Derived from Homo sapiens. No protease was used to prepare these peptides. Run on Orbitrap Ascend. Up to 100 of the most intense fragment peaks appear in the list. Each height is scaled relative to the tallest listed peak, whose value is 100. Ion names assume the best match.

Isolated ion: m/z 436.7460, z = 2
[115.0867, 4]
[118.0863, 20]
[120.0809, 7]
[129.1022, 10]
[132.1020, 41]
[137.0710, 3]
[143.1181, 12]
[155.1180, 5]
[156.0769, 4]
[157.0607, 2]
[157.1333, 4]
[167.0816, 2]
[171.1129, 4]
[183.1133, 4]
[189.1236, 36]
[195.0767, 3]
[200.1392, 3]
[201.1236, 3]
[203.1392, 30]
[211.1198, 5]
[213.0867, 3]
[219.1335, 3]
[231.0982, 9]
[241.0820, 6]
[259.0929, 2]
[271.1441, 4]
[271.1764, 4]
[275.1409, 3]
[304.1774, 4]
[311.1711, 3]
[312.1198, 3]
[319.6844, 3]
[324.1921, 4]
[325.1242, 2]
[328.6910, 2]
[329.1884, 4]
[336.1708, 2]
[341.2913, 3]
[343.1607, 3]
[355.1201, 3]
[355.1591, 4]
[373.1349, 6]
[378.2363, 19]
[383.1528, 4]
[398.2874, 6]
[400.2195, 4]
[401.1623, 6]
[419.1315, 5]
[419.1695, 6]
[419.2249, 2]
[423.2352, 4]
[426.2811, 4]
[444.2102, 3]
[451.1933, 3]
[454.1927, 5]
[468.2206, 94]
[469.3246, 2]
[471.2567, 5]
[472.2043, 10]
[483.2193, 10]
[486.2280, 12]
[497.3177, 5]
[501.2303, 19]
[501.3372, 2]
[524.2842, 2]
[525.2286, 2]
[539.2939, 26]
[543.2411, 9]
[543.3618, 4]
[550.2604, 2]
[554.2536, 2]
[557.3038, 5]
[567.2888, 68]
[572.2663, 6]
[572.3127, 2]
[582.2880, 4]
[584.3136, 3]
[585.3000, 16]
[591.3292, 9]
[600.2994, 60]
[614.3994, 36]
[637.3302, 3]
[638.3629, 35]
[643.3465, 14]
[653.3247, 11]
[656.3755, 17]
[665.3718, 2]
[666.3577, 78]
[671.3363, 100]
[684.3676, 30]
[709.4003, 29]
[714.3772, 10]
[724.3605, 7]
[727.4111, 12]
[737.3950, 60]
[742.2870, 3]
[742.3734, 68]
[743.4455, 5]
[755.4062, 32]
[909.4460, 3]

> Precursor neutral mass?
Evaluating 2 × (m/z − 1.00728) gives 871.477 Da.

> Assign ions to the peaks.
y1 +V 118.09, y2 +A 189.12, y5 +RVV 543.36, y6 +A 614.40, y7 +E 743.45, b2 +EE 259.09, b4 +AR 486.23, b5 +V 585.30, b6 +V 684.37, b7 +A 755.41, y2-H2O 171.11, b2-H2O 241.08, b3-H2O 312.12, b4-H2O 468.22, b5-H2O 567.29, b6-H2O 666.36, b7-H2O 737.40, a2 231.10, a5 557.30, a6 656.38, a7 727.41, ARVV internal 426.28

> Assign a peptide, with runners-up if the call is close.
EEARVVAV, 99%

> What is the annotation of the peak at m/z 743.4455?
The signal at m/z 743.4455 is annotated y7: the last 7 residues (EARVVAV), charge 1+.

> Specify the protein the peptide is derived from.
5'-3' exoribonuclease 1 (XRN1, Q8IZH2), residues 723 to 730.